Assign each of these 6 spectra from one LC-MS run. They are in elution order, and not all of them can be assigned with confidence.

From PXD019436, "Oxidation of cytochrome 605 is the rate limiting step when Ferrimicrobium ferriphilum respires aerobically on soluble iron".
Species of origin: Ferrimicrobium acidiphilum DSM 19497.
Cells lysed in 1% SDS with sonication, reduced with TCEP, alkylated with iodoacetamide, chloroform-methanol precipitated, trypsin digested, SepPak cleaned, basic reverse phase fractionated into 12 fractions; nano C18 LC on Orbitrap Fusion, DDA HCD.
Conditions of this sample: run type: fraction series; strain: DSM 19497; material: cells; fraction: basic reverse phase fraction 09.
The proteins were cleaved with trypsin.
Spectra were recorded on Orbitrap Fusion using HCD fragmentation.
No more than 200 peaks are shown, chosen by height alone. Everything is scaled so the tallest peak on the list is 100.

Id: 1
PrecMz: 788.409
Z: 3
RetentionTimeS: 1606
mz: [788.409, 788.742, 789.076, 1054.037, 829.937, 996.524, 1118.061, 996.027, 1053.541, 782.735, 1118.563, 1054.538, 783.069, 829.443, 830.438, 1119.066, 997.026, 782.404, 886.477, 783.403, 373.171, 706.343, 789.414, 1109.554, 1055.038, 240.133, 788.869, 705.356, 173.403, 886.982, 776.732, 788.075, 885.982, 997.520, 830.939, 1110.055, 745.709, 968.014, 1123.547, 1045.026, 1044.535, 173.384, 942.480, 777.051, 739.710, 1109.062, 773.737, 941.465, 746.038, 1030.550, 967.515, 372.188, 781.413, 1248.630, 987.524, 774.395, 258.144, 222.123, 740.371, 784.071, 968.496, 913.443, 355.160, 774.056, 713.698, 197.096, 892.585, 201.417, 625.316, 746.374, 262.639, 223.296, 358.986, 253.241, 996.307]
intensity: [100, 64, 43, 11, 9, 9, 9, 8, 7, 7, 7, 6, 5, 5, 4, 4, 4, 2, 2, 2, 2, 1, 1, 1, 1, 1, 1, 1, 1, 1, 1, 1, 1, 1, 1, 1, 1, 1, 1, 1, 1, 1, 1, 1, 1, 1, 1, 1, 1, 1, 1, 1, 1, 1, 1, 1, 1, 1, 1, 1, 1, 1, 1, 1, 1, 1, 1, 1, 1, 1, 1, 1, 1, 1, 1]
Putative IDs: {"KQ(deam)N(deam)GYIPGVRPGQATQQYLSR": "85%"}
Molecular formula: C103H163N31O33 | Backbone bonds with an ion: 7 of 20 | Protein match: Protein translocase subunit SecY (secY, A0A0D8FYR4)
Ion assignments: 1248.630 (y11), 829.443 (y15(2+)), 885.982 (y16(2+)), 967.515 (y17(2+)), 996.027 (y18(2+)), 1053.541 (y19(2+)), 1118.061 (y20(2+)), 745.709 (y20(3+)), 258.144 (b2), 373.171 (b3), 706.343 (b6), 1044.535 (y19-H2O(2+)), 1109.062 (y20-H2O(2+)), 1109.554 (y20-NH3(2+)), 240.133 (b2-H2O), 355.160 (b3-H2O), 941.465 (b9-H2O), 782.404 (precursor-H2O(3+)), 782.735 (precursor-NH3(3+)), 788.409 (precursor(3+)), 746.038 (y20(3+)+i), 746.374 (y20(3+)+2i), 783.069 (precursor-NH3(3+)+i), 783.403 (precursor-NH3(3+)+2i), 788.742 (precursor(3+)+i), 789.076 (precursor(3+)+2i), 789.414 (precursor(3+)+3i), 968.014 (y17(2+)+i), 996.524 (y18(2+)+i), 997.026 (y18(2+)+2i), 997.520 (y18(2+)+3i), 1054.037 (y19(2+)+i), 1054.538 (y19(2+)+2i), 1055.038 (y19(2+)+3i), 1110.055 (y20-NH3(2+)+i), 1118.563 (y20(2+)+i), 1119.066 (y20(2+)+2i)

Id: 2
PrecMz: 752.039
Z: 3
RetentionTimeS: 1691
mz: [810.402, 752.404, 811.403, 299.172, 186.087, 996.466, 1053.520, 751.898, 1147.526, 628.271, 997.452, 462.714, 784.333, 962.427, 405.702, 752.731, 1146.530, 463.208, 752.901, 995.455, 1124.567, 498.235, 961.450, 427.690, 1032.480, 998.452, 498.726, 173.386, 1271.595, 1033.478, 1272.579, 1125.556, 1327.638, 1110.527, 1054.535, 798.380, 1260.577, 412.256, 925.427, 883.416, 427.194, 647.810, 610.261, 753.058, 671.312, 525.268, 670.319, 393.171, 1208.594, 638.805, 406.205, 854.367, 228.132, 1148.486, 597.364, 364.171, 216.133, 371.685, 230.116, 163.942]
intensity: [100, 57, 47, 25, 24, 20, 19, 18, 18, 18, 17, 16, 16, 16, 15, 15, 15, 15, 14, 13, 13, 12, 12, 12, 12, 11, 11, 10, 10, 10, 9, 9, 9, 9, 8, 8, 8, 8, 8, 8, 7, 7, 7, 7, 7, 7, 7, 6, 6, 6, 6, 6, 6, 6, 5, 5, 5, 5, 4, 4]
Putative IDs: {"GQILTAN(deam)GQVM(ox)AGSVPSTSQYK": "85%"}
Molecular formula: C95H156N26O35S | Backbone bonds with an ion: 8 of 21 | Protein match: Penicillin-binding protein A (pbpA, A0A0D8FUB7)
Ion assignments: 525.268 (y4), 810.402 (y7), 405.702 (y7(2+)), 1053.520 (y10), 1124.567 (y11), 1271.595 (y12), 186.087 (b2), 299.172 (b3), 412.256 (b4), 1327.638 (b14-H2O), 406.205 (y7(2+)+i), 811.403 (y7+i)

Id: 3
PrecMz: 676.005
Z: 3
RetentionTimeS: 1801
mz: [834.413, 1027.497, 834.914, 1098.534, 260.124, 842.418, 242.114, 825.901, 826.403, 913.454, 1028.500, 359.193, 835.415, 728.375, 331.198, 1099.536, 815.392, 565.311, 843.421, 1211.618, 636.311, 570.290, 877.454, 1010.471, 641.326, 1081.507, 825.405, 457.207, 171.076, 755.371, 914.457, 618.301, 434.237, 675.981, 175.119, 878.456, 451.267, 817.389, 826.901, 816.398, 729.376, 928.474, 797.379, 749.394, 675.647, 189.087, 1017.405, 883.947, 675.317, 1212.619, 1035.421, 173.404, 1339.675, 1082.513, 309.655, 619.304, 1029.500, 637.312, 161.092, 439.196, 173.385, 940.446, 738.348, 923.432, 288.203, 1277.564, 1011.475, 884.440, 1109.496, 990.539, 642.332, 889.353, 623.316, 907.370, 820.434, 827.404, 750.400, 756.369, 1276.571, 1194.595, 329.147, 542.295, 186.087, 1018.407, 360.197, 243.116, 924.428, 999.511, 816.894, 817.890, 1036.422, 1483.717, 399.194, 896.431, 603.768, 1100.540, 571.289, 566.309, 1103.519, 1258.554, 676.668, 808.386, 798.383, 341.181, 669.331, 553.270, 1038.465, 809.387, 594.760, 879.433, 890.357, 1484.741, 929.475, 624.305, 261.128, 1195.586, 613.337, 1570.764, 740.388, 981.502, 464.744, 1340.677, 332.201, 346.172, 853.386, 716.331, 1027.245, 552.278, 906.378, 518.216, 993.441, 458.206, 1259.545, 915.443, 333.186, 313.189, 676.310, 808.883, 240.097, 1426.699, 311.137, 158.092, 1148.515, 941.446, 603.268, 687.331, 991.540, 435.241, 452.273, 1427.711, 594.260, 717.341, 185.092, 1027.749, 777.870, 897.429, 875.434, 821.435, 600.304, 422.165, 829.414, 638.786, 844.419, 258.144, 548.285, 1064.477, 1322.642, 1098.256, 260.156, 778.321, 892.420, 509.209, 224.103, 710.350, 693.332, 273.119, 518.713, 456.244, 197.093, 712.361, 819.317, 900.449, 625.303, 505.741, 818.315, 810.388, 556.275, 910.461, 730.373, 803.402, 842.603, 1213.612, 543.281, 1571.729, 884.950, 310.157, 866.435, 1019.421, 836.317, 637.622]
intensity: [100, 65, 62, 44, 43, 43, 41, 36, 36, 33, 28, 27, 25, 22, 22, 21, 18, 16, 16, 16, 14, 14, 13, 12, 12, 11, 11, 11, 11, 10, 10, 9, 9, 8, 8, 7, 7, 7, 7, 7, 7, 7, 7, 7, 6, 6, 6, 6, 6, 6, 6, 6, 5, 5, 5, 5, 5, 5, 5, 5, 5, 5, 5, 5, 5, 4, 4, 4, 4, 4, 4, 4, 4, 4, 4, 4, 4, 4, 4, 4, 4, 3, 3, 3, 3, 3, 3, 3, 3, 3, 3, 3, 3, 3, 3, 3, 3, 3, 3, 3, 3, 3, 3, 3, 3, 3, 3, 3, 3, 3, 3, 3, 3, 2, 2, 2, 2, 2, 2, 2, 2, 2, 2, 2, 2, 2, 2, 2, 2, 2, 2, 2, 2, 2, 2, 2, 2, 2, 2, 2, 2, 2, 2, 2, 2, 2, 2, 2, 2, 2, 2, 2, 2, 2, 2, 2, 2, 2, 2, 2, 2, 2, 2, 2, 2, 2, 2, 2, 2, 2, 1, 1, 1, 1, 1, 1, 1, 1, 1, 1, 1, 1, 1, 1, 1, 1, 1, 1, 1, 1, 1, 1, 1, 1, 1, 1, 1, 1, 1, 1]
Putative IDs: {"TSAVPSGSQLANANYNYIR": "99%"}
Molecular formula: C87H136N26O30 | Backbone bonds with an ion: 17 of 18 | Protein match: Uncharacterized protein (FEAC_18960, A0A0D8FVY4) | Termini: one end was not made by the enzyme
Ion assignments: 175.119 (y1), 288.203 (y2), 451.267 (y3), 565.311 (y4), 728.375 (y5), 842.418 (y6), 913.454 (y7), 1027.497 (y8), 1098.534 (y9), 1211.618 (y10), 1339.675 (y11), 1426.699 (y12), 1570.764 (y14), 834.413 (y15(2+)), 883.947 (y16(2+)), 189.087 (b2), 260.124 (b3), 359.193 (b4), 456.244 (b5), 543.281 (b6), 600.304 (b7), 687.331 (b8), 815.392 (b9), 928.474 (b10), 999.511 (b11), 158.092 (y1-NH3), 434.237 (y3-NH3), 548.285 (y4-NH3), 896.431 (y7-NH3), 1010.471 (y8-NH3), 505.741 (y8-NH3(2+)), 1081.507 (y9-NH3), 1194.595 (y10-NH3), 1322.642 (y11-NH3), 825.901 (y15-NH3(2+)), 875.434 (y16-NH3(2+)), 171.076 (b2-H2O), 242.114 (b3-H2O), 341.181 (b4-H2O), 797.379 (b9-H2O), 910.461 (b10-H2O), 981.502 (b11-H2O), 161.092 (a2), 331.198 (a4), 185.092 (internal PS), 186.087 (internal AN), 258.144 (internal SAV), 273.119 (internal GSQ), 313.189 (internal QLA), 329.147 (internal PSGS), 457.207 (internal PSGSQ), 570.290 (internal PSGSQL), 243.116 (b3-H2O+i), 261.128 (b3+i), 332.201 (a4+i), 360.197 (b4+i), 435.241 (y3-NH3+i), 452.273 (y3+i), 458.206 (internal PSGSQ+i), 566.309 (y4+i), 571.289 (internal PSGSQL+i), 729.376 (y5+i), 730.373 (y5+2i), 798.383 (b9-H2O+i), 816.398 (b9+i), 826.403 (y15-NH3(2+)+i), 826.901 (y15-NH3(2+)+2i), 827.404 (y15-NH3(2+)+3i), 834.914 (y15(2+)+i), 835.415 (y15(2+)+2i), 843.421 (y6+i), 844.419 (y6+2i), 897.429 (y7-NH3+i), 914.457 (y7+i), 929.475 (b10+i), 1011.475 (y8-NH3+i), 1028.500 (y8+i), 1029.500 (y8+2i), 1082.513 (y9-NH3+i), 1099.536 (y9+i), 1100.540 (y9+2i), 1212.619 (y10+i), 1213.612 (y10+2i), 1340.677 (y11+i), 1427.711 (y12+i)

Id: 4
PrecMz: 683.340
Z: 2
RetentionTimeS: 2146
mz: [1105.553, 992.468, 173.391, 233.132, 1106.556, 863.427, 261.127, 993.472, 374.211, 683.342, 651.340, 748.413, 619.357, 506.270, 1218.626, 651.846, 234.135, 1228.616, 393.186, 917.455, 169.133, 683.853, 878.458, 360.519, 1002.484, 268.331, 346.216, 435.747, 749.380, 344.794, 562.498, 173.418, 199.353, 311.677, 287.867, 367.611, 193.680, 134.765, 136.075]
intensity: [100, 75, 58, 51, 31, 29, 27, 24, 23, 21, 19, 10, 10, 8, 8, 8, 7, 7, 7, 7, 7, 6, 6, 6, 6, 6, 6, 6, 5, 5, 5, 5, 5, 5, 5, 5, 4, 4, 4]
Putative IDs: {"M(ox)IIEDEILW(diox)R": "90%"}
Molecular formula: C60H96N14O20S | Backbone bonds with an ion: 6 of 9 | Protein match: DNA-directed RNA polymerase subunit beta' (rpoC, A0A0D8FX28)
Ion assignments: 393.186 (y2), 506.270 (y3), 619.357 (y4), 863.427 (y6), 992.468 (y7), 1105.553 (y8), 261.127 (b2), 374.211 (b3), 233.132 (a2), 346.216 (a3), 651.340 (precursor-CH4SO(2+)), 683.342 (precursor(2+)), 234.135 (a2+i), 651.846 (precursor-CH4SO(2+)+i), 993.472 (y7+i), 1106.556 (y8+i)

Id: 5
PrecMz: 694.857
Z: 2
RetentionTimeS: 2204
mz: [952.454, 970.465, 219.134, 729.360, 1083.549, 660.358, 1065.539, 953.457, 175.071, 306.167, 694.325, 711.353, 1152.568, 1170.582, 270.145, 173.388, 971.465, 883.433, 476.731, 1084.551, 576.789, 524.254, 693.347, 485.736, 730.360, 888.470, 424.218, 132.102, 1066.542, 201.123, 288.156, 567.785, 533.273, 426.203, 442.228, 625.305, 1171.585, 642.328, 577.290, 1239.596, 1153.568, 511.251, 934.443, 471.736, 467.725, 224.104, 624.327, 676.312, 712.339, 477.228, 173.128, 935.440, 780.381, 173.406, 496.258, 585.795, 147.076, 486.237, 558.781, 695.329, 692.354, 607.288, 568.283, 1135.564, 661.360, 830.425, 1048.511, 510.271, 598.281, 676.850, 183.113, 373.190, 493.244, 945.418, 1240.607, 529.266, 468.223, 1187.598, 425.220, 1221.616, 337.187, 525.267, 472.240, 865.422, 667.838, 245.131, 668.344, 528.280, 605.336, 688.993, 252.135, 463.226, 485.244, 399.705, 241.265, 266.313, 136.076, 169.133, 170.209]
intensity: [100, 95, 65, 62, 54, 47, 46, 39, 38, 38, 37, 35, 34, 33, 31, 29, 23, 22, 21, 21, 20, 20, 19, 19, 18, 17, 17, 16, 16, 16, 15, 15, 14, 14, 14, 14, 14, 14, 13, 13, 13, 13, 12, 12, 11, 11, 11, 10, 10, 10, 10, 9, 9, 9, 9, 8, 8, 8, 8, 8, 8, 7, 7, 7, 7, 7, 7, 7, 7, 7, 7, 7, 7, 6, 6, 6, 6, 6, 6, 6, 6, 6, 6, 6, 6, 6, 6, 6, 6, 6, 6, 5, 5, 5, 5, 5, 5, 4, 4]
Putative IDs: {"QPFPATSPGSISSL": "99%"}
Molecular formula: C62H97N15O21 | Backbone bonds with an ion: 8 of 13 | Protein match: Lipoprotein (FEAC_11280, A0A0D8FV87) | Termini: one end was not made by the enzyme
Ion assignments: 132.102 (y1), 219.134 (y2), 306.167 (y3), 660.358 (y7), 373.190 (b3), 642.328 (b6), 729.360 (b7), 883.433 (b9), 970.465 (b10), 1083.549 (b11), 1170.582 (b12), 201.123 (y2-H2O), 288.156 (y3-H2O), 830.425 (y9-H2O), 524.254 (b5-NH3), 625.305 (b6-NH3), 711.353 (b7-H2O), 712.339 (b7-NH3), 865.422 (b9-H2O), 952.454 (b10-H2O), 1065.539 (b11-H2O), 1152.568 (b12-H2O), 1239.596 (b13-H2O), 147.076 (internal SS-CO), 175.071 (internal SS), 245.131 (internal PF), 252.135 (internal PAT-H2O), 270.145 (internal PAT), 442.228 (internal PGSIS), 511.251 (internal PATSPG), 529.266 (internal PGSISS), 661.360 (y7+i), 730.360 (b7+i), 953.457 (b10-H2O+i), 971.465 (b10+i), 1066.542 (b11-H2O+i), 1084.551 (b11+i), 1153.568 (b12-H2O+i), 1171.585 (b12+i), 1240.607 (b13-H2O+i)

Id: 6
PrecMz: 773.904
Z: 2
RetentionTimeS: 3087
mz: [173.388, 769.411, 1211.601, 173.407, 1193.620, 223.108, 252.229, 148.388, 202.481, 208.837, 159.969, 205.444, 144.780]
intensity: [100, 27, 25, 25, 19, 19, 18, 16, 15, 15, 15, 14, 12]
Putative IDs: {"TTIDPQIIDDVIFG": "60%"}
Ion assignments: 223.108 (y2), 769.411 (b7), 1211.601 (b11), 1193.620 (b11-H2O)